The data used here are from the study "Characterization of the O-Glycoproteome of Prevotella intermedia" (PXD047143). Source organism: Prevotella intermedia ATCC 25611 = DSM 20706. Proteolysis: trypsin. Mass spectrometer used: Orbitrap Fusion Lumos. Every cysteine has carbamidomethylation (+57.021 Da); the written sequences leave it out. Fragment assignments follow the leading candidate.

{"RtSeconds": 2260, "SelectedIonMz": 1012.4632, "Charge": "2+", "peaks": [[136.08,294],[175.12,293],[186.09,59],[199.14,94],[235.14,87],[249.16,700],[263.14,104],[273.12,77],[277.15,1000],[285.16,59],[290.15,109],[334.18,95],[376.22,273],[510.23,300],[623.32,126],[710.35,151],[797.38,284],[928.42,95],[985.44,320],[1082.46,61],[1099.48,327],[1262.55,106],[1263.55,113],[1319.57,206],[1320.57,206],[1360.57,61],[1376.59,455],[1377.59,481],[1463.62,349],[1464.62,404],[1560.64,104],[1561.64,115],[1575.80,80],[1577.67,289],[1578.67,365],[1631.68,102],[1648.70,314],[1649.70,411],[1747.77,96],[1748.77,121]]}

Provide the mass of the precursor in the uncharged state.
2022.912 Da, found by subtracting 1.00728 from the m/z and multiplying the difference by 2.

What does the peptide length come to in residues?
A total of 19 residues.

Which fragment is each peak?
136.08 (imm. Y), 175.12 (y1), 186.09 (int AN), 235.14 (int YV-28), 249.16 (a2), 263.14 (int YV), 273.12 (y2-17), 277.15 (b2), 285.16 (int VAN), 290.15 (y2), 334.18 (int YVA), 376.22 (b3), 510.23 (y4), 623.32 (y5), 710.35 (y6), 797.38 (y7), 928.42 (y8), 985.44 (y9), 1082.46 (y10-17), 1099.48 (y10), 1262.55 (y11), 1263.55 (y11 13C), 1319.57 (y12), 1320.57 (y12 13C), 1376.59 (y13), 1377.59 (y13 13C), 1463.62 (y14), 1464.62 (y14 13C), 1560.64 (y15-17), 1561.64 (y15-17 13C), 1577.67 (y15), 1578.67 (y15 13C), 1631.68 (y16-17), 1648.70 (y16), 1649.70 (y16 13C), 1747.77 (y17), 1748.77 (y17 13C)

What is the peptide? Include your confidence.
IYVANSGGYNGMSSLGYDR
Confidence in the match: secure, 99%